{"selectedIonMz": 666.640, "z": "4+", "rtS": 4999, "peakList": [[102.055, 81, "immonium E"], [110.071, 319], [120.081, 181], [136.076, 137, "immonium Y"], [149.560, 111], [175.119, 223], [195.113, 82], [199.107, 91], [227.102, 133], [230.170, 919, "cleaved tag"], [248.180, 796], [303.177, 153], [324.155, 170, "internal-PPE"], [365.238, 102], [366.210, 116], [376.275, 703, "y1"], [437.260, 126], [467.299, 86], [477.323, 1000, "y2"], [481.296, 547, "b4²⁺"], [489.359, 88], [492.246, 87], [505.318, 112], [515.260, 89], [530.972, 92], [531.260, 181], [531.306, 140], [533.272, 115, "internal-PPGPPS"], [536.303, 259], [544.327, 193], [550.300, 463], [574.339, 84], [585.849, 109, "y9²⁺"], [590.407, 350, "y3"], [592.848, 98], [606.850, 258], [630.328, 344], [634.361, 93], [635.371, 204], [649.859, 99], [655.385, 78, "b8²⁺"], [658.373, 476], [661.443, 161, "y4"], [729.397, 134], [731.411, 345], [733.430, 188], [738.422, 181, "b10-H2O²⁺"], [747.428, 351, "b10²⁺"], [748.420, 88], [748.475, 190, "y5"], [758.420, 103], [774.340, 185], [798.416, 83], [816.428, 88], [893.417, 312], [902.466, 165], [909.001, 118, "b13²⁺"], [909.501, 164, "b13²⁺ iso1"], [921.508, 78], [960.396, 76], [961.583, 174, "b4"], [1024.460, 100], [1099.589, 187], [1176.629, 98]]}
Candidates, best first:
- (tmt)-NPYK(tmt)PPGPPSPPEVSAITK(tmt) 99%
Modified residues: a TMT 6/10/11-plex tag on the N-terminus, a TMT 6/10/11-plex tag on K4 and a TMT 6/10/11-plex tag on K19 | Elemental formula: C115[13C]12H202N25[15N]3O33 | Measured neutral mass: 2662.531 Da | Residues whose order the peaks leave open: N1-K4, P5-P8, P9-S10, P11-E13

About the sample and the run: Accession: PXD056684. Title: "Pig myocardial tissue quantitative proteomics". Source species: Sus scrofa domesticus. Conditions of this sample: strain: Large White; material: myocardial tissue. Cleavage enzyme: trypsin. Measured on Orbitrap Fusion (HCD).